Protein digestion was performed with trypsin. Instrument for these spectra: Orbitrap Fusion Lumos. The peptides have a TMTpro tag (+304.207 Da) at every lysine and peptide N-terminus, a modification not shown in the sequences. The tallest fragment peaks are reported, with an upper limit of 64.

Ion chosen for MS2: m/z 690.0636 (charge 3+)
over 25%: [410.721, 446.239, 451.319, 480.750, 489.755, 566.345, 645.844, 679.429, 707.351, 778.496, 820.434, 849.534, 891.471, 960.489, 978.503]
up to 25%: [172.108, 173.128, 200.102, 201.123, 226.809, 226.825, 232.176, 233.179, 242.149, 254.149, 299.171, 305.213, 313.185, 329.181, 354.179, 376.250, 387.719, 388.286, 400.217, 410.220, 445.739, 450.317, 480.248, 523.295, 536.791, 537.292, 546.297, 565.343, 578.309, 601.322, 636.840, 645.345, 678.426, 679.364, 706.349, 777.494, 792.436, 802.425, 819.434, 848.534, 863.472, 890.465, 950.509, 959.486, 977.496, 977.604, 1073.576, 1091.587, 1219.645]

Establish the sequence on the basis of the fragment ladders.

The precursor appears at m/z 690.0636 with charge 3+; its neutral mass is 2067.169 Da.

The y series is read from the C-terminus and starts from water plus a proton (19.018):
y1 451.319: +432.301 = K(+304.21)
y2 566.345: +115.026 = D
y3 679.429: +113.084 = L/I
y4 778.496: +99.067 = V
y5 849.534: +71.038 = A
What remains between the final y ion and the whole peptide (MH+)? 1218.64 = an unassigned stretch

Here is the b series, read from the N-terminus and starting from a proton (1.007):
b1 376.250: +375.243 = A with the terminal +304.21
b3 578.309: +202.059 = maybe A + M, or C + V, or D + S; order not shown
b4 707.351: +129.042 = E
b5 820.434: +113.083 = L/I
b6 891.471: +71.037 = A
b7 978.503: +87.032 = S
b8 1091.587: +113.084 = L/I
b9 1219.645: +128.058 = Q

Partial sequence: A[202.059 Da]ELASLQAVLDK. Leu and Ile weigh the same, so both are written L.

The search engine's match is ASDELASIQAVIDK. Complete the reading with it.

- SD: calculated 202.059, observed 202.059
Whole peptide: calculated 2067.171 Da, measured 2067.169.

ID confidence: confident
Fragment ions: 451.319 is y1+, 566.345 is y2+, 679.429 is y3+, 778.496 is y4+, 849.534 is y5+, 376.250 is b1+, 578.309 is b3+, 707.351 is b4+, 820.434 is b5+, 891.471 is b6+, 978.503 is b7+, 1091.587 is b8+, 1219.645 is b9+, 802.425 is b5-H2O+, 960.489 is b7-H2O+, 1073.576 is b8-H2O+, 792.436 is a5+, 863.472 is a6+, 950.509 is a7+, 172.108 is int. QA-CO, 173.128 is int. SI-CO, 200.102 is int. QA, 201.123 is int. SI, 242.149 is int. IQ, 299.171 is int. QAV, 313.185 is int. IQA, 329.181 is int. SIQ, 400.217 is int. ASIQ, 305.213 is intact tag